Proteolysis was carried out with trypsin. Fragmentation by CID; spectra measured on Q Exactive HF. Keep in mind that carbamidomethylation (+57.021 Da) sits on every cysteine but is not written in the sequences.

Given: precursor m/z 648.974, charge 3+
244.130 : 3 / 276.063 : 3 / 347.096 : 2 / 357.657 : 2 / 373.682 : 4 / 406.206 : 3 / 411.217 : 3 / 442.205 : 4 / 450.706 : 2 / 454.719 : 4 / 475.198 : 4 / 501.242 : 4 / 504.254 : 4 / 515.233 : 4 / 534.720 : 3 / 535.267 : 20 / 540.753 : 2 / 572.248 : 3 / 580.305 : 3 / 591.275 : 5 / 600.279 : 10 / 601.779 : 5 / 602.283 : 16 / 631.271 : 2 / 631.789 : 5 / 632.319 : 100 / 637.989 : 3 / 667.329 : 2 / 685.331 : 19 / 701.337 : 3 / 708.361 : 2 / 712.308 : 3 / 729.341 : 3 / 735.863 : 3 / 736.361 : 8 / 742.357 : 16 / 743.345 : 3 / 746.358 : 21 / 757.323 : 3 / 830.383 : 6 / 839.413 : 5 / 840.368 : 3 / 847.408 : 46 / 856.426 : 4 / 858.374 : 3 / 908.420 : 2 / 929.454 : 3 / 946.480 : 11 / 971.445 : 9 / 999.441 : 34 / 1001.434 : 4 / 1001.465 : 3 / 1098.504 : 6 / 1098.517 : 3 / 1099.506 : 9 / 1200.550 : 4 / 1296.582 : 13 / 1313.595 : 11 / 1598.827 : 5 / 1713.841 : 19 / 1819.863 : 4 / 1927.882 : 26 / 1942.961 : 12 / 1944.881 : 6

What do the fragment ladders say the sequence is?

For precursor m/z 648.974 and charge 3+: neutral mass 1943.900 Da.

y series from the C-terminal end, starting value H2O + H+ (19.018):
y 535.267: +516.249 = an unassigned stretch
y 632.319: +97.052 = P
y 746.358: +114.039 = N
y 847.408: +101.050 = T
y 946.480: +99.072 = V
y 1598.827: +652.347 = an unassigned stretch
y 1713.841: +115.014 = D
Gap between the last y ion and the whole peptide (MH+): 231.07 = perhaps A + C(+57.02) (order unknown)

Here is the b series, read from the N-terminus and starting from a proton (1.007):
b 347.096: +346.089 = an unassigned stretch
b 475.198: +128.102 = K
b 572.248: +97.050 = P
b 685.331: +113.083 = L/I
b 742.357: +57.026 = G
b 839.413: +97.056 = P
b 999.441: +160.028 = C(+57.02)
b 1098.504: +99.063 = V
b 1313.595: +215.091 = perhaps N + T, or Q + S (order unknown)

Combined: [231.07 Da]DKPLGPCVTNP[516.249 Da]. These steps give only the mass of each gap. Mass does not tell L from I, so L stands for either.

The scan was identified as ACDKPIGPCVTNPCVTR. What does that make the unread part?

231.07 = AC(cam) (calculated 231.068)
516.249 = C(cam)VTR (calculated 516.248)
Peptide mass: 1943.902 Da (calculated).

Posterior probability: 99%
Peak identities: y5 at 632.319, y7 at 847.408, b9 at 999.441, y6 at 746.358, y4 at 535.267, b6 at 685.331, y15 at 1713.841, b7 at 742.357, y10(2+) at 602.283, b12-NH3 at 1296.582, y8 at 946.480, b12 at 1313.595, b11(2+) at 600.279, a9 at 971.445, b10 at 1098.504, y7-NH3 at 830.383, b8 at 839.413, b11-H2O(2+) at 591.275, y14 at 1598.827, y6(2+) at 373.682, b4 at 475.198, y6-NH3 at 729.341, int DK at 244.130, y8-NH3 at 929.454, int CD at 276.063, b5 at 572.248, y13(2+) at 735.863, b3 at 347.096, b10-H2O(2+) at 540.753, b6-H2O at 667.329